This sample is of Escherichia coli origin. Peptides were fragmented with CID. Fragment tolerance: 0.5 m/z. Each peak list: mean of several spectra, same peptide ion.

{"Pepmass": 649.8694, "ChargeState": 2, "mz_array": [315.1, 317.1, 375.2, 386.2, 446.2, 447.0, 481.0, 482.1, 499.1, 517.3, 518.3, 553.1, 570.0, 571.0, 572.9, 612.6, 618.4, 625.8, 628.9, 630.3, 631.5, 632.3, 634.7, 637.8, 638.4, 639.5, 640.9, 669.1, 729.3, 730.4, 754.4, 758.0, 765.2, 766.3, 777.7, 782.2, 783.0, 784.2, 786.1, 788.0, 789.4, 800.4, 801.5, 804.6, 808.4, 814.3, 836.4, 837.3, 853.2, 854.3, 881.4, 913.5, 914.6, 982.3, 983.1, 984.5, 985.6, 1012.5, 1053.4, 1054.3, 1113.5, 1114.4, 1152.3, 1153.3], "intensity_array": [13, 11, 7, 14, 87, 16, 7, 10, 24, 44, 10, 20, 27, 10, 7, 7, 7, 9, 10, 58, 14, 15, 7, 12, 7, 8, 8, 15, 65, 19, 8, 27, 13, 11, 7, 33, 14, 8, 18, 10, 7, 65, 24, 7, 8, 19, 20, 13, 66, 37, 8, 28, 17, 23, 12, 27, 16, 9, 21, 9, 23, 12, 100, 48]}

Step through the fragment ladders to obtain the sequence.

Precursor at m/z 649.8694 and 2+, hence neutral mass 1297.724 Da.

The y series goes from the C-terminus, and its starting value is water plus a proton (19.018):
y 317.1: +298.1 = residues left unassigned
y 446.2: +129.1 = E
y 517.3: +71.1 = A
y 630.3: +113.0 = L/I
y 729.3: +99.0 = V
y 800.4: +71.1 = A
y 913.5: +113.1 = L/I
y 984.5: +71.0 = A
y 1113.5: +129.0 = E
Spacing between the final y ion and MH+: 185.2 = a gap, perhaps A + N, or G + K/Q

Series: b; read from: N-terminus; start: a proton (1.007):
b 315.1: +314.1 = a gap, perhaps K/Q + W
b 386.2: +71.1 = A
b 499.1: +112.9 = L/I
b 570.0: +70.9 = A
b 669.1: +99.1 = V
b 782.2: +113.1 = L/I
b 853.2: +71.0 = A
b 982.3: +129.1 = E
b 1053.4: +71.1 = A
b 1152.3: +98.9 = V
Gap from the last b ion to MH+ - H2O: 128.4 = K/Q

Together the steps give <gap 185.2>EALAVLAEAV(K/Q), with each open stretch written as its mass. L is written for L/I.

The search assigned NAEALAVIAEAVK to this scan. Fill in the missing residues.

- NA: calculated 185.080, observed 185.2
The whole peptide comes to 1297.724 Da, against 1297.724 measured.

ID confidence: confident
Marked peaks: b12 at 1152.3; y4 at 446.2; b9 at 853.2; y8 at 800.4; y7 at 729.3; y6 at 630.3; b12 isotope at 1153.3; y5 at 517.3; b9 isotope at 854.3; b8 at 782.2; y9 at 913.5; b6 at 570.0; y10 at 984.5; b5 at 499.1; y8 isotope at 801.5; b10 at 982.3; y11 at 1113.5; b11 at 1053.4; b9-NH3 at 836.4; b6-NH3 at 553.1; y7 isotope at 730.4; y9 isotope at 914.6; y10 isotope at 985.6; b7 at 669.1; b4 at 386.2; b8-NH3 at 765.2; b9-NH3 isotope at 837.3; b3 at 315.1; y11 isotope at 1114.4; y3 at 317.1; y5 isotope at 518.3; b5-NH3 at 482.1; b6 isotope at 571.0; b11 isotope at 1054.3; p-H2O 2+ at 640.9; b5-H2O at 481.0